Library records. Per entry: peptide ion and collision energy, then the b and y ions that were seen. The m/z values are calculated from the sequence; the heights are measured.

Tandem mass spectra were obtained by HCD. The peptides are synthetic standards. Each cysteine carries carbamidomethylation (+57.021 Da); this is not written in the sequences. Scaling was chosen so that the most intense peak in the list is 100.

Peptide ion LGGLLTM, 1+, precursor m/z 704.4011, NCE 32
(150.058,4) "y1";(171.113,6) "b2";(228.134,86) "b3"
(251.106,19) "y2";(341.218,100) "b4";(364.190,8) "y3"
(454.302,14) "b5";(555.350,6) "b6"

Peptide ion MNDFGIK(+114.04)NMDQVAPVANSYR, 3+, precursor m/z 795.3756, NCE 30
(175.119,4) "y1";(246.091,10) "b2";(338.182,1) "y2"
(361.118,18) "b3";(403.711,15) "y7^2";(425.214,2) "y3"
(439.230,3) "y8^2";(508.186,3) "b4";(539.257,5) "y4"
(565.208,4) "b5";(610.294,18) "y5";(678.292,3) "b6"
(704.803,1) "b11^2";(709.363,8) "y6";(754.337,1) "b12^2"
(806.416,100) "y7";(853.918,2) "y14^2";(877.453,41) "y8"
(920.429,5) "b7";(976.521,11) "y9";(1034.472,1) "b8"
(1104.580,4) "y10";(1219.607,4) "y11"

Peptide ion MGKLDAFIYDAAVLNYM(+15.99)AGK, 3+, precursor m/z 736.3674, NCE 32
(147.113,11) "y1";(204.134,11) "y2";(275.171,22) "y3"
(317.164,5) "b3";(406.702,4) "y7^2";(422.207,21) "y4"
(430.248,7) "b4";(438.736,6) "b8^2";(456.236,4) "y8^2"
(545.275,13) "b5";(577.781,31) "b10^2";(585.270,32) "y5"
(613.300,11) "b11^2";(616.312,20) "b6";(648.818,3) "b12^2"
(699.313,73) "y6";(763.381,74) "b7";(812.397,100) "y7"
(876.465,61) "b8";(911.466,48) "y8";(982.503,26) "y9"
(1039.528,8) "b9";(1053.540,17) "y10";(1154.555,12) "b10"
(1168.567,14) "y11";(1225.592,6) "b11";(1296.629,21) "b12"
(1331.630,6) "y12";(1395.698,4) "b13"

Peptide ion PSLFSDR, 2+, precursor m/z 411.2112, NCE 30
(175.119,19) "y1";(185.092,23) "b2";(290.146,1) "y2"
(298.176,4) "b3";(377.178,12) "y3";(524.246,39) "y4"
(637.330,43) "y5";(724.362,100) "y6"

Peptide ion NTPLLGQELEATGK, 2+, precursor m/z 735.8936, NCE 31
(147.113,2) "y1";(204.134,8) "y2";(216.098,21) "b2"
(305.182,9) "y3";(313.151,1) "b3";(376.219,10) "y4"
(426.235,6) "b4";(505.262,8) "y5";(523.280,2) "y10^2"
(539.319,2) "b5";(579.822,2) "y11^2";(618.346,7) "y6"
(628.348,100) "y12^2";(678.872,2) "y13^2";(747.388,11) "y7"
(875.447,7) "y8";(932.468,74) "y9";(1045.552,52) "y10"
(1158.636,13) "y11";(1255.689,38) "y12"

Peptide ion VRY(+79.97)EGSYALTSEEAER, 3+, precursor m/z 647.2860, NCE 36
(175.119,27) "y1";(375.199,17) "y3";(468.187,4) "b7^2"
(503.705,3) "b8^2";(504.241,30) "y4";(610.771,2) "b10^2"
(628.249,7) "b4";(633.284,34) "y5";(685.271,12) "b5"
(720.316,82) "y6";(721.326,11) "y13^2";(772.303,22) "b6"
(821.364,100) "y7";(934.448,35) "y8";(935.366,31) "b7"
(1005.485,11) "y9";(1006.403,79) "b8";(1119.487,10) "b9"

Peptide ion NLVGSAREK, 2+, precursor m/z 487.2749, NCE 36
(147.113,6) "y1";(228.134,33) "b2";(324.177,2) "y6^2"
(327.203,11) "b3";(373.711,6) "y7^2";(471.256,2) "b5"
(503.294,2) "y4";(590.326,7) "y5";(647.347,100) "y6"
(746.416,84) "y7"

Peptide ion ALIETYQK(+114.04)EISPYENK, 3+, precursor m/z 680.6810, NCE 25
(147.113,3) "y1";(185.128,65) "b2";(261.156,18) "y2"
(298.213,20) "b3";(325.661,11) "y5^2";(369.177,8) "y6^2"
(390.198,7) "y3";(427.255,10) "b4";(528.303,6) "b5"
(531.285,4) "b8^2";(553.262,5) "y4";(595.806,7) "b9^2"
(611.309,15) "y9^2";(650.314,76) "y5";(675.338,17) "y10^2"
(691.366,3) "b6";(737.346,95) "y6";(744.391,5) "b12^2"
(756.870,19) "y11^2";(807.394,47) "y12^2";(819.425,6) "b7"
(850.430,28) "y7";(871.915,64) "y13^2";(928.457,100) "y14^2"
(979.473,24) "y8";(1190.605,9) "b9";(1221.611,9) "y9"

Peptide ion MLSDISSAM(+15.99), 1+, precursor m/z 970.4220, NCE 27
(166.053,36) "y1";(237.090,40) "y2";(245.132,24) "b2"
(324.122,33) "y3";(332.164,14) "b3";(411.154,77) "y4"
(447.191,100) "b4";(524.238,20) "y5";(560.275,40) "b5"
(639.265,9) "y6";(647.307,28) "b6";(726.297,15) "y7"
(734.339,14) "b7";(805.376,26) "b8"

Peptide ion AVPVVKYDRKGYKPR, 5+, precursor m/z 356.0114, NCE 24
(171.113,33) "b2";(272.172,33) "y2";(302.187,8) "y7^3"
(394.884,17) "y9^3";(437.582,33) "y10^3";(470.605,100) "y11^3"
(503.628,92) "y12^3";(510.291,8) "y8^2";(535.979,33) "y13^3"
(591.823,42) "y9^2";(655.870,33) "y10^2"

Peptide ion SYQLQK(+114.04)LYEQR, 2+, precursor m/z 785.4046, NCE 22
(175.119,29) "y1";(251.103,16) "b2";(303.178,47) "y2"
(379.161,72) "b3";(432.220,72) "y3";(492.245,39) "b4"
(595.283,98) "y4";(620.304,29) "b5";(660.357,97) "y9^2"
(708.367,81) "y5";(741.889,20) "y10^2";(862.442,35) "b6"
(950.505,100) "y6";(975.526,57) "b7";(1078.564,93) "y7"
(1138.589,48) "b8";(1191.648,75) "y8";(1267.632,37) "b9"
(1319.707,12) "y9";(1395.690,21) "b10"

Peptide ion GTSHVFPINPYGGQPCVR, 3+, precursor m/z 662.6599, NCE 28
(159.076,1) "b2";(175.119,5) "y1";(266.139,6) "y4^2"
(315.156,1) "b6^2";(363.682,26) "b7^2";(383.167,3) "b4"
(420.224,2) "b8^2";(434.218,1) "y3";(468.721,7) "y8^2"
(477.246,13) "b9^2";(482.236,21) "b5";(517.248,67) "y9^2"
(525.772,10) "b10^2";(531.271,46) "y4";(574.269,7) "y10^2"
(607.304,7) "b11^2";(629.304,44) "b6";(635.814,1) "b12^2"
(659.329,4) "y5";(679.338,2) "y12^2";(716.351,19) "y6"
(726.357,6) "b7";(773.372,100) "y7";(839.441,25) "b8"
(936.436,30) "y8";(953.484,54) "b9";(1033.488,40) "y9"
(1147.531,5) "y10"

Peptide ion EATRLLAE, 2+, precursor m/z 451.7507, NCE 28
(148.060,100) "y1";(201.087,18) "b2";(219.098,80) "y2"
(286.164,1) "b5^2";(332.182,2) "y3";(342.706,2) "b6^2"
(387.229,1) "y7^2";(458.236,7) "b4";(571.320,14) "b5"
(601.367,7) "y5";(684.404,49) "b6";(702.414,38) "y6"
(755.441,34) "b7";(773.452,12) "y7"